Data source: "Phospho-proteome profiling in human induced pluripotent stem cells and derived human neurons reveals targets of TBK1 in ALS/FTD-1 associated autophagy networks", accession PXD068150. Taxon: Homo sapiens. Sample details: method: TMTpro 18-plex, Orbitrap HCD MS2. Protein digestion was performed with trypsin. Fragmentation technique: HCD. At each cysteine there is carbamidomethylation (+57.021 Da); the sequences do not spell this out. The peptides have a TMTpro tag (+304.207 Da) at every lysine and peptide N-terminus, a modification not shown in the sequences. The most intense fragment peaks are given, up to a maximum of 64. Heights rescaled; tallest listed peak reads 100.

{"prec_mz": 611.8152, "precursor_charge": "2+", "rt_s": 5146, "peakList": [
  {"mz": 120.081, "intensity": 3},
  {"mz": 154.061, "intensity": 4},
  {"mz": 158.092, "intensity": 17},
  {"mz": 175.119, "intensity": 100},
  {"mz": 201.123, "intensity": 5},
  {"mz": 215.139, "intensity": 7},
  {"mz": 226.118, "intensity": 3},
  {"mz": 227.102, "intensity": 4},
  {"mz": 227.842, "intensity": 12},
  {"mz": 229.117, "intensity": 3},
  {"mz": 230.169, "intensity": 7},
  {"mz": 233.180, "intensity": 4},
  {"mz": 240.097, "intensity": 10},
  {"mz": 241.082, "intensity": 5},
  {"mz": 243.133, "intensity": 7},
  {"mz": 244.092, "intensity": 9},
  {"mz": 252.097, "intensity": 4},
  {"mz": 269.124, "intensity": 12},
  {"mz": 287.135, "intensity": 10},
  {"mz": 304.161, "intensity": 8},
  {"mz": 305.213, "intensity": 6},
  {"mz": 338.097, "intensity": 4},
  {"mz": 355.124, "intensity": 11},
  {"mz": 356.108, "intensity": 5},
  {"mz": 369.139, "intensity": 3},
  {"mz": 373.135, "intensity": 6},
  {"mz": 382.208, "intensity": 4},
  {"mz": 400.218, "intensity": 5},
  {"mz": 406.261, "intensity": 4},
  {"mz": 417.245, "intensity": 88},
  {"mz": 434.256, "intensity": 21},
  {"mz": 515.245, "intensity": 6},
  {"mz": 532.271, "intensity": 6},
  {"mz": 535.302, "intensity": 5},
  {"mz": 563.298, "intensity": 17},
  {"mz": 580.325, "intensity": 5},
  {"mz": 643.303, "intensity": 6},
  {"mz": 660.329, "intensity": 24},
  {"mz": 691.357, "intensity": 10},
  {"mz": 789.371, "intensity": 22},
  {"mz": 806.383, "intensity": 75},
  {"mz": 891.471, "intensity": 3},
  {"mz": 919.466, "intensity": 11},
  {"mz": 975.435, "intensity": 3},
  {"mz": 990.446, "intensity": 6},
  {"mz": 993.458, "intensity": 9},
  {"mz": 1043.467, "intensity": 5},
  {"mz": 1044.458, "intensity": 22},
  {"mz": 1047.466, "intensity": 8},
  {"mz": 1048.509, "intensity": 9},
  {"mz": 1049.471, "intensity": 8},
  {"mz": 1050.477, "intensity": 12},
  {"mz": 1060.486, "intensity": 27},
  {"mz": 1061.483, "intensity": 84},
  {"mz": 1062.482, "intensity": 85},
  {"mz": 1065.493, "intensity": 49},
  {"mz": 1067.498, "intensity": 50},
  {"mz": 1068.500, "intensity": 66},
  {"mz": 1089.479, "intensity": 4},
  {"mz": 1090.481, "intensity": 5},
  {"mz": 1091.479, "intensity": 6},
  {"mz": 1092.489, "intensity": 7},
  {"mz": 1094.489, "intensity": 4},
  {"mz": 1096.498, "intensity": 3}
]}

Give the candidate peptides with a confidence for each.
EEQDLER
Conf.: 0.99

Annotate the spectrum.
175.119,y1
417.245,y3
806.383,b4
660.329,y5
789.371,y6
434.256,b1
563.298,b2
158.092,y1-NH3
919.466,b5
355.124,int EQD-H2O
691.357,b3
287.135,y2-NH3
1048.509,b6
244.092,int QD
304.161,y2
215.139,int LE-CO
243.133,int LE
532.271,y4
373.135,int EQD
305.213,whole tag
515.245,y4-NH3
643.303,y5-NH3
400.218,y3-NH3
535.302,a2
201.123,int DL-CO
406.261,a1
229.117,int DL
891.471,a5